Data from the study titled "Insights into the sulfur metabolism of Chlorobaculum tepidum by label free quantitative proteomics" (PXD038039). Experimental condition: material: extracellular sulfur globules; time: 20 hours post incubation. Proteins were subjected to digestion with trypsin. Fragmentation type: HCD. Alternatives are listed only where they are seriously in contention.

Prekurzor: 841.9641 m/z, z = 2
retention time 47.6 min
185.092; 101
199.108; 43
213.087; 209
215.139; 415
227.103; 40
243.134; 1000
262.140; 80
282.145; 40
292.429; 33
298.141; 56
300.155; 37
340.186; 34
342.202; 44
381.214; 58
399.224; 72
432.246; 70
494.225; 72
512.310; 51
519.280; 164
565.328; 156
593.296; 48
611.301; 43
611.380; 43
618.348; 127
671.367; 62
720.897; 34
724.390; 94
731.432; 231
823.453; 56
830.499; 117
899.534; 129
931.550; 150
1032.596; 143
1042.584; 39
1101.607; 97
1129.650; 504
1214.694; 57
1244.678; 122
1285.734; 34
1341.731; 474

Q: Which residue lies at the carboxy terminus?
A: Lysine (K)

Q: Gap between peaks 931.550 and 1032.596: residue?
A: The observed gap, 101.046, agrees with the residue mass of threonine (T), 101.048.

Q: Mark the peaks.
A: 243.134: b2, 1129.650: y11, 1341.731: y13, 215.139: a2, 731.432: y7, 213.087: int. PD, 519.280: y5, 565.328: y11++, 931.550: y9, 1032.596: y10, 618.348: y6, 1244.678: y12, 830.499: y8, 185.092: int. PD-CO, 262.140: y2, 399.224: int. PTTV, 432.246: y4, 671.367: y13++, 512.310: int. PTTVL, 342.202: b3, 199.108: int. PT, 611.301: int. PDPTTV, 611.380: int. PTTVLV, 282.145: int. PTT-H2O, 300.155: int. PTT, 720.897: y14++

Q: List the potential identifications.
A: IEVPDPTTVLVSGIDK 99%

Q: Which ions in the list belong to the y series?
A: y2, y4, y5, y6, y7, y8, y9, y10, y11, y12, y13 and y14.

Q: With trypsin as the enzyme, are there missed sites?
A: No.

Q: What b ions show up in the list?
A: b2 and b3.

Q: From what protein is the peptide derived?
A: Large ribosomal subunit protein uL6 (rplF, Q8KAI6), residues 123 to 138.